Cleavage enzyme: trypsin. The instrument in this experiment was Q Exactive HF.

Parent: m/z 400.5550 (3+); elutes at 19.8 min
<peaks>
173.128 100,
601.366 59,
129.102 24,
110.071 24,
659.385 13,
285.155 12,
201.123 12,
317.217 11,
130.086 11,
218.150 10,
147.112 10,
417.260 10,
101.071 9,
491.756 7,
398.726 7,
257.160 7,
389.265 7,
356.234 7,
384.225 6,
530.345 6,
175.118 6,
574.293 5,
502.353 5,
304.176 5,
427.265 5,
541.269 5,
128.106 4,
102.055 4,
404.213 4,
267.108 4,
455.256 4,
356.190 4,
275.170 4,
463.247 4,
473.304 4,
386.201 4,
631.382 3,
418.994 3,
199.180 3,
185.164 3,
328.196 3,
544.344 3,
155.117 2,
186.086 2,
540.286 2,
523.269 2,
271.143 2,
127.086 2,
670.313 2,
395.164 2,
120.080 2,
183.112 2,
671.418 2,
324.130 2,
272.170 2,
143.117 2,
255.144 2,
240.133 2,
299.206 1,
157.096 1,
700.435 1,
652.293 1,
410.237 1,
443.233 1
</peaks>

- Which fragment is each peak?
  147.112: y1, 218.150: y2, 275.170: y3, 404.213: y4, 541.269: y5, 271.143: y5²⁺, 670.313: y6, 304.176: b2, 417.260: b3, 530.345: b4, 659.385: b5, 398.726: b6²⁺, 463.247: b7²⁺, 491.756: b8²⁺, 129.102: y1-H2O, 130.086: y1-NH3, 201.123: y2-NH3, 386.201: y4-H2O, 257.160: b4-NH3²⁺, 389.265: a3, 324.130: int HEG, 395.164: int HEGA, 102.055: imm. E, 110.071: imm. H, 120.080: imm. F

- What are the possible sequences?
  1. RFIIEHEGAK - very high, 99%